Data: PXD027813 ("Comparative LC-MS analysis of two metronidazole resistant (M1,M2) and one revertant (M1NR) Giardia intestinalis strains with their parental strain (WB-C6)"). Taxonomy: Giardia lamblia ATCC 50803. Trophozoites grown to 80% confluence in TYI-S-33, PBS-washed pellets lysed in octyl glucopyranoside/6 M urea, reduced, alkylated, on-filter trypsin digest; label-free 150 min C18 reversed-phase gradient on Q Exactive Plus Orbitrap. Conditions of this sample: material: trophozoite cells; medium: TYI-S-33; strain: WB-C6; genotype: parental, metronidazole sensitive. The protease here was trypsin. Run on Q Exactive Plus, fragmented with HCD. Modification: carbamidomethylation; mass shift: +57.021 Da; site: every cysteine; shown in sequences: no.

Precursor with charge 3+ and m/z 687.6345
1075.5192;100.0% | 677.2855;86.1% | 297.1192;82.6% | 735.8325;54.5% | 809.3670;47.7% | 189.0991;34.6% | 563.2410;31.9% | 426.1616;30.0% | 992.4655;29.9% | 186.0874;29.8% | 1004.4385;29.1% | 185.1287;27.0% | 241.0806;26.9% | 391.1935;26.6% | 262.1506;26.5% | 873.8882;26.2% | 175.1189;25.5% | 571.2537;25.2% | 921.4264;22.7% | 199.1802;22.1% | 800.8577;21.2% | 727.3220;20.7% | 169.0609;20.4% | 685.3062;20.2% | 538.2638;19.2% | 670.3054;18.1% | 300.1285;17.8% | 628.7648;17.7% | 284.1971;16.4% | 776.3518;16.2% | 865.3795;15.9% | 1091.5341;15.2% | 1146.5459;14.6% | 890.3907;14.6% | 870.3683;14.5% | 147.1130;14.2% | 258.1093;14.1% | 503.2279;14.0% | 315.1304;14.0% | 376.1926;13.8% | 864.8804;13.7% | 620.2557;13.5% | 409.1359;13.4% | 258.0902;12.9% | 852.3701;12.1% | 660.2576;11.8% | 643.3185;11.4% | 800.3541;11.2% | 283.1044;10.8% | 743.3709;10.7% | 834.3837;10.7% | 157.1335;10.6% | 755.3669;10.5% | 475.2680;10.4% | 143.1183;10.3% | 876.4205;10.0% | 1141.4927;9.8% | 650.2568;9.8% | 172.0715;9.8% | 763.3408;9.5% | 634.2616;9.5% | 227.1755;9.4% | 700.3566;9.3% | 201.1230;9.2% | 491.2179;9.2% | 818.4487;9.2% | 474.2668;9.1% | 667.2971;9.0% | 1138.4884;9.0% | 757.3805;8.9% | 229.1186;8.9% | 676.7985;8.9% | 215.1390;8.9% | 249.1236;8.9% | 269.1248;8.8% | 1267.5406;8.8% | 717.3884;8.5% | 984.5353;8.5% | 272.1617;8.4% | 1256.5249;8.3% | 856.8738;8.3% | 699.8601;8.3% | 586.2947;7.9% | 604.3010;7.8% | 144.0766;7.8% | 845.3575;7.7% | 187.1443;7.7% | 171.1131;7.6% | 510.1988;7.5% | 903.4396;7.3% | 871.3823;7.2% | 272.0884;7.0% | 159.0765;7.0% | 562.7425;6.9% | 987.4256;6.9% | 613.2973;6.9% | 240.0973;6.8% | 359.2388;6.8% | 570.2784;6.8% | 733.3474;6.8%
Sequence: EGQEFTLDHNNVNGDESR - 99%
Formula: C83H125N27O35; Calculated mass: 2059.8831 Da; Error: -0.7 ppm; Bond coverage: 14 of 17; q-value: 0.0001; Protein match: Pyruvate kinase (GL50803_0017143, A8B498)
Interpreted peaks:
144.08	internal NG-CO
159.08	a2
169.06	b2-H2O
172.07	internal NG
175.12	y1
186.09	internal GQ
187.14	internal TL-CO
201.12	internal LD-CO
215.14	internal TL
229.12	internal LD
240.10	internal QE-H2O
249.12	internal FT
258.11	internal QE
262.15	y2
297.12	b3-H2O
315.13	b3
391.19	y3
426.16	b4-H2O
562.74	y10-NH3++
563.24	y5
571.25	y10++
620.26	y11-NH3++
628.76	y11++
660.26	y6-NH3
676.80	y12-NH3++
677.29	y6
685.31	y12++
727.32	y13-NH3++
735.83	y13++
776.35	y7
800.35	y14-H2O++
800.86	y14-NH3++
809.37	y14++
864.88	y15-H2O++
865.38	y15-NH3++
873.89	y15++
890.39	y8
1004.44	y9
1141.49	y10
1256.52	y11
1267.54	b11-H2O
Probably co-isolated: IAVVASTVTNDER [z=2] - b2 185.13, b3 284.20, y6 733.35, y8 921.43, y9 992.47, y10 1091.53